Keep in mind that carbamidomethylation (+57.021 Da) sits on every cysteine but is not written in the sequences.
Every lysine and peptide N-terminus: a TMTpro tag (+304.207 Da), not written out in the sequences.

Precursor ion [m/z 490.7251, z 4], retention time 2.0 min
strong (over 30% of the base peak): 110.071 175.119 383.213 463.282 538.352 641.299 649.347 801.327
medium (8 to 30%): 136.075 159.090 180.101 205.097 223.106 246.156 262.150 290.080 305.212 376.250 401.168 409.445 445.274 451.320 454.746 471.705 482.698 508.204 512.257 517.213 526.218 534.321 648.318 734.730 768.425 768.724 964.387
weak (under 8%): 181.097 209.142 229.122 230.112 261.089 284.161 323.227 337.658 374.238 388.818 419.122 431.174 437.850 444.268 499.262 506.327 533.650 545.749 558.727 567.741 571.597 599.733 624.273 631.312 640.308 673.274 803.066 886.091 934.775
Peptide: ASADLM(ox)SYCEEHAR
Estimated confidence: 0.99
Elemental formula: C74[13C]7H127N21[15N]2O29S2 | Calculated monoisotopic mass: 1958.8787 Da | Mass error: -3.8 ppm | Intensity explained: 62% | Bond coverage: 13 of 13 | Protein: Guanine nucleotide-binding protein G(I)/G(S)/G(O) subunit gamma-12 (GNG12, Q9UBI6) | Location: 35-48 | Protein's organism: Homo sapiens | Measured neutral mass: 1958.871 Da
Marked peaks: 110.071 -> H immonium, 136.075 -> Y immonium, 175.119 -> y1, 246.156 -> y2, 290.080 -> internal-CE, 305.212 -> tag ion, 376.250 -> b1, 383.213 -> y3, 401.168 -> y6 2+, 419.122 -> internal-CEE, 437.850 -> y10 3+, 445.274 -> b2-H2O, 463.282 -> b2, 482.698 -> y7 2+, 506.327 -> a3, 512.257 -> y4, 517.213 -> y8-H2O 2+, 526.218 -> y8 2+, 534.321 -> b3, 599.733 -> y9 2+, 624.273 -> y5-NH3, 641.299 -> y5, 649.347 -> b4, 801.327 -> y6, 964.387 -> y7

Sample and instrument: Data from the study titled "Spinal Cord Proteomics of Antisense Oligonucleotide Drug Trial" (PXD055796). The sample material stems from Homo sapiens. Post-mortem spinal cord tissue from C9orf72 ALS patients treated with the antisense oligonucleotide BIIB078, untreated C9orf72 ALS cases and controls was profiled by global proteomics to assess target engagement and proteome changes. Samples were TMT-multiplexed in two batches, each fractionated offline by high-pH reversed-phase chromatography. Conditions of this sample: run type: fraction series; material: spinal cord tissue; extract: high-pH reversed-phase peptide fraction; fraction: 49. Proteins were cut into peptides with trypsin. Note that the data were acquired on Orbitrap Astral with HCD fragmentation.